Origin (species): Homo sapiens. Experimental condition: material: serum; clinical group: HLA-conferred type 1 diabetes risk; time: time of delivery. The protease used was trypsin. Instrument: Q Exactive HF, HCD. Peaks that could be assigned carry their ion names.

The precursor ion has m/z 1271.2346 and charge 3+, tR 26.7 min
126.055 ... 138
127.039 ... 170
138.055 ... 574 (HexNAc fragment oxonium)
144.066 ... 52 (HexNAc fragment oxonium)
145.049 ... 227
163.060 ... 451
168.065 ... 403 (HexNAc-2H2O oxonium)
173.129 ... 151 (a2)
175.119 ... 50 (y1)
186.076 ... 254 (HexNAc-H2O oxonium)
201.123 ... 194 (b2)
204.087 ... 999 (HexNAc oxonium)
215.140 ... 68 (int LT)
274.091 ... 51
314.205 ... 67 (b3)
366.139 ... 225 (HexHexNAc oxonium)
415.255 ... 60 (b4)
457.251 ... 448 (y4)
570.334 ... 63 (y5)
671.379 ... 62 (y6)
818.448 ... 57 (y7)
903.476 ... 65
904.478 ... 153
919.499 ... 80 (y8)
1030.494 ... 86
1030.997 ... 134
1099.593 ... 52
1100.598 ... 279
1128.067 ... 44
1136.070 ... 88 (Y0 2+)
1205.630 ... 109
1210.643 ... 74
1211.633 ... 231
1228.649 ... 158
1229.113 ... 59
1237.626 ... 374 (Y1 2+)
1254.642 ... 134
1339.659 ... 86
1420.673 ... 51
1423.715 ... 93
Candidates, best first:
1) TVLTPATNHM[Oxidation]GN[Glycan:HexNAc2Hex7]VTFTIPANR (90%)
Modifications: oxidation on M10 and an N-glycan of composition HexNAc2Hex7 on N12
Error: +1.5 ppm
Matched intensity: 60%
From protein: Complement C3 (C3, P01024)
Protein positions: 74-94
Taxon: Homo sapiens
Observed mass: 3810.682 Da